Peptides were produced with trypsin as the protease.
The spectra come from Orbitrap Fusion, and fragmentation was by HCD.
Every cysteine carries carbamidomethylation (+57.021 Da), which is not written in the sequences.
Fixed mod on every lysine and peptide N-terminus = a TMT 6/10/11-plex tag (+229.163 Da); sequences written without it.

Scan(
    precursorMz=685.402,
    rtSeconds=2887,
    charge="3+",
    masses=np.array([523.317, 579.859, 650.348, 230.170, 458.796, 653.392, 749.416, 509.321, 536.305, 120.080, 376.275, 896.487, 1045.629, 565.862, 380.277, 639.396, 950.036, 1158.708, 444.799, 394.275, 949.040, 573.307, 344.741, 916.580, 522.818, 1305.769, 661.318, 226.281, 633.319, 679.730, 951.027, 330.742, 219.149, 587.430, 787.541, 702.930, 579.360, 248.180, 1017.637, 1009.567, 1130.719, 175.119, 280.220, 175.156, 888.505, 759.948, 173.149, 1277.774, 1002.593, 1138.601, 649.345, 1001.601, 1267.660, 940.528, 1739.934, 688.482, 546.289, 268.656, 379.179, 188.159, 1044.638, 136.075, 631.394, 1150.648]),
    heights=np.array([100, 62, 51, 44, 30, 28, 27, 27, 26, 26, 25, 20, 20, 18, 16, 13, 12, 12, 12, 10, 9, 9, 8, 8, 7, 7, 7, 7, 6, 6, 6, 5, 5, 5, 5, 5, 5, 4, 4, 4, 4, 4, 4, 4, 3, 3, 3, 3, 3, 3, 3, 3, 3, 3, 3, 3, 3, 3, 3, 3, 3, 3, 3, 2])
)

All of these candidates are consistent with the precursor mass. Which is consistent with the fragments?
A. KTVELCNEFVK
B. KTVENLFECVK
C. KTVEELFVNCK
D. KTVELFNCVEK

Which one? C, KTVEELFVNCK.

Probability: 99%
Identified fragments: 120.080 is imm F, 230.170 is tag ion, 268.656 is y2^2, 344.741 is b2^2, 376.275 is y1, 394.275 is b3^2, 458.796 is b4^2, 523.317 is b5^2, 536.305 is y2, 579.859 is b6^2, 587.430 is b1, 633.319 is y3-NH3, 650.348 is y3, 653.392 is b7^2, 679.730 is p-NH3^3, 702.930 is b8^2, 749.416 is y4, 759.948 is b9^2, 787.541 is b3, 896.487 is y5, 916.580 is b4, 1009.567 is y6, 1017.637 is a5, 1045.629 is b5, 1130.719 is a6, 1138.601 is y7, 1158.708 is b6, 1267.660 is y8, 1305.769 is b7